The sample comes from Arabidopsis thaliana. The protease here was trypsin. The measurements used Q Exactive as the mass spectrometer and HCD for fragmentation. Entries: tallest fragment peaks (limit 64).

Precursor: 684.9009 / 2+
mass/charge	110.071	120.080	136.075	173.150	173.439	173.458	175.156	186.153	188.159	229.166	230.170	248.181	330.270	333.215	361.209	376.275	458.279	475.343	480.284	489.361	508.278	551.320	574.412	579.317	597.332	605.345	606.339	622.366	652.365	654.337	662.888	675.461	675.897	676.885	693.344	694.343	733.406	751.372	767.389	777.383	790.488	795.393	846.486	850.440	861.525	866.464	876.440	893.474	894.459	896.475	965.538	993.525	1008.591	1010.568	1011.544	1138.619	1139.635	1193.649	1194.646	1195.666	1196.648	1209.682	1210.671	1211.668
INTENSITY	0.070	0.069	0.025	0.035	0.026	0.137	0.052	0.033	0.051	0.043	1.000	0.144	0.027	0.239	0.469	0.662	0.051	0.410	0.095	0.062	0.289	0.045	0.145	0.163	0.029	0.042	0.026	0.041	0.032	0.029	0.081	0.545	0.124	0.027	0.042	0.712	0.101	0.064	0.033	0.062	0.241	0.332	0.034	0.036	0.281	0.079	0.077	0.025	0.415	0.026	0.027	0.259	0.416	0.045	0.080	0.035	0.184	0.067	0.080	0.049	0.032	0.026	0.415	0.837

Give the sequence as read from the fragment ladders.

The neutral mass of the precursor (m/z 684.9009, 2+) is 1367.787 Da.

y series, C-terminal residue first, counted from water plus a proton (19.018):
y1 376.275: +357.257 = K(+229.16)
y2 475.343: +99.068 = V
y3 574.412: +99.069 = V
y4 675.461: +101.049 = T
y5 790.488: +115.027 = D
y6 861.525: +71.037 = A
y7 1008.591: +147.066 = F
Subtract the last y ion from the whole peptide (MH+): 360.20 = M with the terminal +229.16

b-ion series, N-terminus onward, starting at 1.007 (a proton):
b1 361.209: +360.202 = M with the terminal +229.16
b2 508.278: +147.069 = F
b3 579.317: +71.039 = A
b4 694.343: +115.026 = D
b5 795.393: +101.050 = T
b6 894.459: +99.066 = V
b7 993.525: +99.066 = V
The whole peptide (MH+ - H2O) lies 357.26 above the last b ion, matching K(+229.16)

The match is the peptide (tmt)-MFADTVVK(tmt). Its calculated mass is 1367.789 Da.

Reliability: 0.99
Fragment annotation: imm F at 120.08, cleaved tag at 230.17, a1 at 333.22, b1 at 361.21, y1 at 376.28, y2 at 475.34, a2 at 480.28, b2 at 508.28, a3 at 551.32, y3 at 574.41, b3 at 579.32, y4 at 675.46, precursor-H2O(2+) at 675.90, b4 at 694.34, b5-H2O at 777.38, y5 at 790.49, b5 at 795.39, y6 at 861.53, a6 at 866.46, b6 at 894.46, a7 at 965.54, b7 at 993.53, y7 at 1008.59